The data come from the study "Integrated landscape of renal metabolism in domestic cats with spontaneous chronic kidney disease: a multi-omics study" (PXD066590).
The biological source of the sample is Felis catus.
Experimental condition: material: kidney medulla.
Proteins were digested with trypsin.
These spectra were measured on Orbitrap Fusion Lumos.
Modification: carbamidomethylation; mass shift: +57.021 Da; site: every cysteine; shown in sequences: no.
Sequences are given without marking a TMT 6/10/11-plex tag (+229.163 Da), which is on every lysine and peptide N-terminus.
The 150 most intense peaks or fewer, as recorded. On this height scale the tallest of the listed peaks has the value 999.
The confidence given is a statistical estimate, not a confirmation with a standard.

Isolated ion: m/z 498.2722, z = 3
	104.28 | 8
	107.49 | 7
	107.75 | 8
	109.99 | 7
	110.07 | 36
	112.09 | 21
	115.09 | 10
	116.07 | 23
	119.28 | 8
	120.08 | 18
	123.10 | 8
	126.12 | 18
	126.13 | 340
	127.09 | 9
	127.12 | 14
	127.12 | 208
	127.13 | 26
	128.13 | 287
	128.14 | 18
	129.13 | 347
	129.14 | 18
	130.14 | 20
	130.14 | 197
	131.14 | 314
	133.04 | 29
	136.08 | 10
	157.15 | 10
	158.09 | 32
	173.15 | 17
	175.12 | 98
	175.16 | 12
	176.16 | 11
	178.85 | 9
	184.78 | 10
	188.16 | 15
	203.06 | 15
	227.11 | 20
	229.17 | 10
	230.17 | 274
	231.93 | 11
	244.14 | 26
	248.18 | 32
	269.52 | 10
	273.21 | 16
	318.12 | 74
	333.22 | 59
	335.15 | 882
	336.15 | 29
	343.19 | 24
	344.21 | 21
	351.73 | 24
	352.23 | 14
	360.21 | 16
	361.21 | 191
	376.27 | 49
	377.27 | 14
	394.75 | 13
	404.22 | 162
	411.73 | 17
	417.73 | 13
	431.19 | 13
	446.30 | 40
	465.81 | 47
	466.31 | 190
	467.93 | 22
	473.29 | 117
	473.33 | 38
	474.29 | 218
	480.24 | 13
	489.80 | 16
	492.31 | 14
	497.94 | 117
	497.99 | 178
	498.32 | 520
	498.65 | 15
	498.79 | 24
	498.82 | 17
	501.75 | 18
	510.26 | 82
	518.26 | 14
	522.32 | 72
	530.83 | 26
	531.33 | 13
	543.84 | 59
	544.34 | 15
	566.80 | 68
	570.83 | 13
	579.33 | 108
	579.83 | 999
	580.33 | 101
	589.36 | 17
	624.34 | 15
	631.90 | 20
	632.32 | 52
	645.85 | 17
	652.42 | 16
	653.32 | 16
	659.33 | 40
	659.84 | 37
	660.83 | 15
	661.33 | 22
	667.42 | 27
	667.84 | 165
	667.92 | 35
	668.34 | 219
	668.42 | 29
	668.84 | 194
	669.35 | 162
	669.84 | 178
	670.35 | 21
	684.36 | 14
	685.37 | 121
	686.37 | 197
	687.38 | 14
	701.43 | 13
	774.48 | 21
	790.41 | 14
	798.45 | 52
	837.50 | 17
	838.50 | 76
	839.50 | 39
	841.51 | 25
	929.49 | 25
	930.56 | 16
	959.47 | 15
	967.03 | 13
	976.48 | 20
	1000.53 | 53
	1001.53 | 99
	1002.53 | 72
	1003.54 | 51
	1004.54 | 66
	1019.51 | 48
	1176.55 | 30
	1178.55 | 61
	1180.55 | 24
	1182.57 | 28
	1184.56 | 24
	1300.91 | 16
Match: MLPDKDCR
Posterior probability: 99%
Also possible: none close
Mods: only the fixed ones
Elemental formula: C57[13C]8H111N15[15N]2O18S2
Calculated mass: 1491.7944 Da
Precursor error: +0.3 ppm
Intensity explained: 58%
Cleavages seen: 6 of 7
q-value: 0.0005
From protein: ADF-H domain-containing protein (MANF, A0ABI7ZQ15)
Position in protein: 118-125
Taxon: Felis catus
Fragment matches:
y1+: 175.12
y2+: 335.15
y4++: 404.22
y6+: 1019.51
y6++: 510.26
y7++: 566.80
b1+: 361.21
b2+: 474.29
b4+: 686.37
b5++: 522.32
b6++: 579.83
b7++: 659.84
y1-NH3+: 158.09
y2-NH3+: 318.12
y4-NH3+: 790.41
y6-NH3++: 501.75
b6-H2O++: 570.83
a1+: 333.22
a2+: 446.30
int. DK: 473.29
int. PDKD: 685.37
immonium R-NH3: 112.09
immonium C(cam): 133.04
cleaved tag: 230.17
tag reporter: 126.12
tag reporter: 126.13
tag reporter: 127.12
tag reporter: 127.12
tag reporter: 127.13
tag reporter: 128.13
tag reporter: 128.14
tag reporter: 129.13
tag reporter: 129.14
tag reporter: 130.14
tag reporter: 130.14
tag reporter: 131.14
y2+ iso1: 336.15
b6++ iso1: 580.33
b4+ iso1: 687.38